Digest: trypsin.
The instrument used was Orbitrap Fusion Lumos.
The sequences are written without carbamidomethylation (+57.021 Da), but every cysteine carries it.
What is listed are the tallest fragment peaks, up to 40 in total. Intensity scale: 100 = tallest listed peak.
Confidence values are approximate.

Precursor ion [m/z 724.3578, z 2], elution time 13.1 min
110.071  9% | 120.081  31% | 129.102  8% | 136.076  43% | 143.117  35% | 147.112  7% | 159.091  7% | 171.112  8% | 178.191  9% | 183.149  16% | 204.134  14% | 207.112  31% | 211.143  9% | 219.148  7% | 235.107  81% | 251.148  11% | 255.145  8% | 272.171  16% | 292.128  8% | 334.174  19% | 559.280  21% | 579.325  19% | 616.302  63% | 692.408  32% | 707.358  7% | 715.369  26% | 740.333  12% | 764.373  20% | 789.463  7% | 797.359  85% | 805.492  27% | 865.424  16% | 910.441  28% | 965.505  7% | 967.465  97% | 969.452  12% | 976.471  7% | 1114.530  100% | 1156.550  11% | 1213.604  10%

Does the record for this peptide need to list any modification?
No, none.

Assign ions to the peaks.
272.171 -> y2, 740.333 -> y6, 797.359 -> y7, 910.441 -> y8, 967.465 -> y9, 1114.530 -> y10, 1213.604 -> y11, 235.107 -> b2, 334.174 -> b3, 255.145 -> y2-17, 207.112 -> a2, 120.081 -> immonium F, 136.076 -> immonium Y

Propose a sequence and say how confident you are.
YAVFGLGSSMYPR
Reliability: 99%
Not ruled out: nothing close
Likely interfering peptide: GLTFTLRPGEVTALVGPNGSGK/3 at m/z 724.40, with 147.112 -> y1, 171.112 -> b2, 204.134 -> y2, 559.280 -> y6, 616.302 -> y7, 715.369 -> y8, 789.463 -> b7